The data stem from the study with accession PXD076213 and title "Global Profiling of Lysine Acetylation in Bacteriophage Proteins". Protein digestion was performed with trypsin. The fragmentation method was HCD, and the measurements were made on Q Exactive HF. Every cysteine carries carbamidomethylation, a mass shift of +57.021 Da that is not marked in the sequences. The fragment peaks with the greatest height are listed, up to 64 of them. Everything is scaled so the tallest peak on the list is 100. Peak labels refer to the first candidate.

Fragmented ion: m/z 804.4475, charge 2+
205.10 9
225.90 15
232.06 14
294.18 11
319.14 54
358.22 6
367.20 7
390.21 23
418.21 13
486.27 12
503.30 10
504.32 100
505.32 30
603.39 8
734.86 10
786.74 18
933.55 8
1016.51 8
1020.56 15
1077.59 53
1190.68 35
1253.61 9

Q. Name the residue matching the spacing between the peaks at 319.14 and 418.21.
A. The match is valine (V): gap 99.07, residue mass 99.07.

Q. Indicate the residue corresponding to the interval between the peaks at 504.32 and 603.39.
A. The difference is 99.07, which corresponds to valine (V), residue mass 99.07.

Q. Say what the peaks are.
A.
- 294.18: y2 +FK
- 504.32: y4 +PL
- 603.39: y5 +V
- 933.55: y9
- 1020.56: y10 +S
- 1077.59: y11 +G
- 1190.68: y12 +L
- 205.10: b2 +FG
- 319.14: b3 +N
- 418.21: b4 +V
- 390.21: a4

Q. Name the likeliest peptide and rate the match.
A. {"FGNVLGSSGSVVPLFK": 0.99}